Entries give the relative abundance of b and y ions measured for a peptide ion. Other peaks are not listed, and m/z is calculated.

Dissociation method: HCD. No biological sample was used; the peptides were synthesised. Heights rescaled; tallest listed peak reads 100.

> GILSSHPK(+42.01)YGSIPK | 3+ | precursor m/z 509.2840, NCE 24
171.113[9] "b_2"
244.166[7] "y_2"
284.197[2] "b_3"
466.266[3] "y_8(2+)"
534.795[3] "y_9(2+)"
578.311[5] "y_10(2+)"
621.828[31] "y_11(2+)"
678.370[100] "y_12(2+)"
931.525[5] "y_8"

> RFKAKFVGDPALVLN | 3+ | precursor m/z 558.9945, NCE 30
133.061[58] "y_1"
246.145[34] "y_2"
345.213[2] "y_3"
432.272[1] "b_3"
503.309[1] "b_4"
525.298[8] "b_9(2+)"
573.825[1] "b_10(2+)"
609.343[42] "b_11(2+)"
665.885[100] "b_12(2+)"
715.419[90] "b_13(2+)"
771.961[13] "b_14(2+)"
877.541[3] "b_7"
1049.589[5] "b_9"

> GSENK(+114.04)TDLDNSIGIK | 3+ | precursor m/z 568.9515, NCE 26
145.061[19] "b_2"
147.113[12] "y_1"
260.197[4] "y_2"
274.103[4] "b_3"
315.646[2] "b_5(2+)"
316.192[2] "y_6(2+)"
317.218[24] "y_3"
366.170[4] "b_6(2+)"
373.706[6] "y_7(2+)"
388.146[4] "b_4"
423.683[16] "b_7(2+)"
430.248[17] "y_8(2+)"
430.302[12] "y_4"
480.225[5] "b_8(2+)"
517.334[20] "y_5"
537.739[4] "b_9(2+)"
538.285[8] "y_10(2+)"
630.284[21] "b_5"
631.377[47] "y_6"
638.276[4] "b_11(2+)"
659.354[27] "y_11(2+)"
716.376[37] "y_12(2+)"
731.332[6] "b_6"
746.404[100] "y_7"
780.897[18] "y_13(2+)"
846.359[37] "b_7"
859.488[41] "y_8"
959.443[5] "b_8"
974.515[34] "y_9"
1074.470[4] "b_9"
1075.563[18] "y_10"

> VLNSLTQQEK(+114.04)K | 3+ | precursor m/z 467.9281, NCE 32
147.113[47] "y_1"
213.160[53] "b_2"
327.203[12] "b_3"
389.251[59] "y_2"
414.235[17] "b_4"
438.233[16] "y_6(2+)"
518.293[56] "y_3"
628.336[26] "b_10(2+)"
646.352[45] "y_4"
774.410[32] "y_5"
875.458[100] "y_6"
988.542[18] "y_7"
1075.574[13] "y_8"

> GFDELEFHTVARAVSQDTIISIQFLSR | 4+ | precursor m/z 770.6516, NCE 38
175.119[31] "y_1"
205.097[13] "b_2"
262.151[24] "y_2"
320.124[22] "b_3"
375.235[16] "y_3"
449.167[13] "b_4"
522.303[45] "y_4"
562.251[9] "b_5"
650.362[68] "y_5"
691.293[3] "b_6"
701.841[5] "b_12(2+)"
737.360[9] "b_13(2+)"
763.446[33] "y_6"
786.894[12] "b_14(2+)"
830.410[7] "b_15(2+)"
850.478[100] "y_7"
894.439[6] "b_16(2+)"
902.457[2] "b_24(3+)"
951.953[36] "b_17(2+)"
963.562[57] "y_8"
975.421[6] "b_8"
1002.477[19] "b_18(2+)"
1059.019[5] "b_19(2+)"
1076.646[5] "y_9"
1175.537[3] "b_10"

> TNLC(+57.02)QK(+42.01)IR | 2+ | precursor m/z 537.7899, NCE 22
175.119[31] "y_1"
216.098[91] "b_2"
288.203[20] "y_2"
329.182[43] "b_3"
373.703[3] "y_5(2+)"
430.245[56] "y_6(2+)"
458.309[22] "y_3"
487.266[30] "y_7(2+)"
489.213[11] "b_4"
586.367[50] "y_4"
617.271[6] "b_5"
746.398[100] "y_5"
787.377[7] "b_6"
859.482[92] "y_6"
900.461[12] "b_7"

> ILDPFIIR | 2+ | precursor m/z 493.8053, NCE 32
175.119[5] "y_1"
227.175[12] "b_2"
288.203[3] "y_2"
323.208[12] "y_5(2+)"
342.202[6] "b_3"
380.721[1] "y_6(2+)"
401.287[5] "y_3"
548.355[7] "y_4"
645.408[100] "y_5"
760.435[32] "y_6"
873.519[9] "y_7"